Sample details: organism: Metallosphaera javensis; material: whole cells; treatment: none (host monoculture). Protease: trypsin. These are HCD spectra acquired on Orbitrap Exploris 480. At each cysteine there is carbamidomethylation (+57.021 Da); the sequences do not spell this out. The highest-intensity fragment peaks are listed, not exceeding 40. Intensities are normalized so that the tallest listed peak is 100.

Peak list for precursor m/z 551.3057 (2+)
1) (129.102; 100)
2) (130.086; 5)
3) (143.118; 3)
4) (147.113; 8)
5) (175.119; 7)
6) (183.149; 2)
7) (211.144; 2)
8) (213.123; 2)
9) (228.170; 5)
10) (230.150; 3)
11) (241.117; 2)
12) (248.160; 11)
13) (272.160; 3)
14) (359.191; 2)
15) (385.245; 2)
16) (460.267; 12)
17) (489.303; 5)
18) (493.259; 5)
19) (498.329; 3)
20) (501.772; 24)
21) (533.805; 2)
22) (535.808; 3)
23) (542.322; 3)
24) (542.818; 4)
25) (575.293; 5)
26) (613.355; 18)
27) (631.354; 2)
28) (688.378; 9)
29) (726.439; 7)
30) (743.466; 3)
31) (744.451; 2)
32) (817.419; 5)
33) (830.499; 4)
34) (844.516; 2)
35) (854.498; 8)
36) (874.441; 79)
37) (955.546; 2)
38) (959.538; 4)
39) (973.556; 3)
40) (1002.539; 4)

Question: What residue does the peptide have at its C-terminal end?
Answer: Arginine, i.e. R.

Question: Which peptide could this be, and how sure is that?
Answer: VKGEIDWVR
Confidence: 99%

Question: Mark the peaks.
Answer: 874.44: y7, 501.77: y8(2+), 460.27: y3, 688.38: y5, 175.12: y1, 817.42: y6, 575.29: y4, 228.17: b2, 493.26: y8-NH3(2+), 1002.54: y8, 211.14: b2-NH3

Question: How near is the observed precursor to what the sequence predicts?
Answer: Calculated m/z: 551.3062; error: -0.9 ppm.

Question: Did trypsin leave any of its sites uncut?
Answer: Missed sites: 1, after K2.